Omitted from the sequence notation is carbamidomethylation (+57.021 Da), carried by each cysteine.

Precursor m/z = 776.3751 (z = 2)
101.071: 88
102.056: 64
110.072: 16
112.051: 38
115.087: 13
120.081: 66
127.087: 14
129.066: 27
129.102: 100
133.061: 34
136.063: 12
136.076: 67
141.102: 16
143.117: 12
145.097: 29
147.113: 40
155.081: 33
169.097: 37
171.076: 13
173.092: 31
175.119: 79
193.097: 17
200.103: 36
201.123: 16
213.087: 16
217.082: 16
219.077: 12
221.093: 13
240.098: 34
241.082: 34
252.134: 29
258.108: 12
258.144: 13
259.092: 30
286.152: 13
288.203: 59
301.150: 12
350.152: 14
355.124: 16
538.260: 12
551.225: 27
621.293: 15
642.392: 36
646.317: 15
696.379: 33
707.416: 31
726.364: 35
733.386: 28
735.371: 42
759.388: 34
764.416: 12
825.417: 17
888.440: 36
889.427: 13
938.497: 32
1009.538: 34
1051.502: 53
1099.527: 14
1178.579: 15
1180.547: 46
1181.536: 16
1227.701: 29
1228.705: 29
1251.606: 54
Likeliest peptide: TAQAEYELENDLR [good]
PTMs: none
Precursor error: +9.3 ppm
Bond coverage: 8 of 12
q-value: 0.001
Species: Chlorella vulgaris
Neutral mass: 1550.736 Da
Order not shown by the fragments: T1-A2, E7-L8, E9-D11
Fragment matches:
101.071	immonium Q
175.119	y1
136.076	immonium Y
102.056	immonium E
288.203	y2
1051.502	y8
1180.547	y9
888.440	y7
155.081	b2-H2O
173.092	b2
145.097	a2
646.317	y5
301.150	b3

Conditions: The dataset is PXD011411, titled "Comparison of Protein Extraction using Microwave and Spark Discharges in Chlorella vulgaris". Origin (species): Chlorella vulgaris. Experimental condition: material: whole cells; treatment: spark discharge; extract: pellet; time: directly processed. Peptides were produced with trypsin as the protease. How were the spectra acquired? On Q Exactive, using HCD.